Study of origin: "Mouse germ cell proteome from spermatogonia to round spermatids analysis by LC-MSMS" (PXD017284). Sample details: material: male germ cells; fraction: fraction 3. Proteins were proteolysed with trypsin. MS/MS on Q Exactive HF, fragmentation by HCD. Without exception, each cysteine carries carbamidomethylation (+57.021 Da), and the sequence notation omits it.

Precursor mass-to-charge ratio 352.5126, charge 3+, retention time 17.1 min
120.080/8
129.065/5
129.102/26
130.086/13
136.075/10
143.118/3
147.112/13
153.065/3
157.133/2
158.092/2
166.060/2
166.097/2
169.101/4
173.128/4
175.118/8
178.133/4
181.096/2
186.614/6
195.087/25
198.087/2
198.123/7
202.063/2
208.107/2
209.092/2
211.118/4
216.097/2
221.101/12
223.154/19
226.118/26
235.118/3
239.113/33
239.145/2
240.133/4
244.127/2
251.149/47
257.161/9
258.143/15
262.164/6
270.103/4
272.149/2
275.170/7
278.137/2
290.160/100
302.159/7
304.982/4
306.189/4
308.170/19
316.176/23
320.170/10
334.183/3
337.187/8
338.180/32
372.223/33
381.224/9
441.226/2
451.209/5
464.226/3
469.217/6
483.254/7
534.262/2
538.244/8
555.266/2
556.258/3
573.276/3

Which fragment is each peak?
147.112 [y1], 275.170 [y2], 372.223 [y3], 186.614 [y3(2+)], 251.149 [b2], 338.180 [b3], 469.217 [b4], 129.102 [y1-H2O], 130.086 [y1-NH3], 257.161 [y2-H2O], 258.143 [y2-NH3], 483.254 [y4-NH3], 320.170 [b3-H2O], 451.209 [b4-H2O], 538.244 [b5-H2O], 223.154 [a2], 441.226 [a4]

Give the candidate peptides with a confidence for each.
HLSMSQPQK, probability 99%

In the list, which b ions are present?
b2, b3 and b4.

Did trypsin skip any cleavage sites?
No.

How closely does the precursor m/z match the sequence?
Error -6.6 ppm vs. calculated m/z 352.5149.